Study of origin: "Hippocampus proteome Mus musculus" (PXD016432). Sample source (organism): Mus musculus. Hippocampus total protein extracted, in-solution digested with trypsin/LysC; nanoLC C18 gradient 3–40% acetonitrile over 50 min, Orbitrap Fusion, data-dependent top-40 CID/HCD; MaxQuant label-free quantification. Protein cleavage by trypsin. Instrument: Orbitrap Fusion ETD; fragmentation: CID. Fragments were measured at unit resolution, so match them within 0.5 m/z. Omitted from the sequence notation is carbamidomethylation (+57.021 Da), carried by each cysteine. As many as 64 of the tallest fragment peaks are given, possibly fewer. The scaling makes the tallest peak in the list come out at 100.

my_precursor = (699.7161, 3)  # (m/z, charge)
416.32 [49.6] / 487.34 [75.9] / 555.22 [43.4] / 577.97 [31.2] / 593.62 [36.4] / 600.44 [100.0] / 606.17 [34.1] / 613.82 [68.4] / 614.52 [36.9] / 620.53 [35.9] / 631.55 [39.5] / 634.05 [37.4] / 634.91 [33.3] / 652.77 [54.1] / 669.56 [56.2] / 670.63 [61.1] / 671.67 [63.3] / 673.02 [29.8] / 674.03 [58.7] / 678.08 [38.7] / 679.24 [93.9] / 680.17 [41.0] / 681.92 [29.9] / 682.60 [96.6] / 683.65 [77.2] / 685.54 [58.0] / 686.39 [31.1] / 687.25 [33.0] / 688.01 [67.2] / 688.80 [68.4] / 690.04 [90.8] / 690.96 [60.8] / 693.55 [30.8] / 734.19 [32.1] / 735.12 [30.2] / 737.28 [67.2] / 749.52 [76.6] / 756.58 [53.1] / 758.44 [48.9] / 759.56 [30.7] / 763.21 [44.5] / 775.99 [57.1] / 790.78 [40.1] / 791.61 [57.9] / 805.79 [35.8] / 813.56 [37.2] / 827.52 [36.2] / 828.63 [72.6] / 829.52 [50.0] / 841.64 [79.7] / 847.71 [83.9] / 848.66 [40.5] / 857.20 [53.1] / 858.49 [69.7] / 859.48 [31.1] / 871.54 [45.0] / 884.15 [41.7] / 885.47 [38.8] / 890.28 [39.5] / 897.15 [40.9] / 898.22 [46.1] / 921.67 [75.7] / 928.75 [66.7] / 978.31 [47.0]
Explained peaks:
y3 416.32
y4 487.34
y5 600.44
y12^2 613.82
y13^2 670.63
b13^2 671.67
b15^2 749.52
y7 756.58
b7 758.44
b7 iso1 759.56
y15^2 763.21
y16^2 813.56
y8 827.52
b17^2 841.64
y17^2 857.20
b8 871.54
b18^2 898.22
y18^2 921.67
y19^2 978.31
Match: [Carbamyl]-VIESTQGLGNDLAGVLALQR, probability 0.80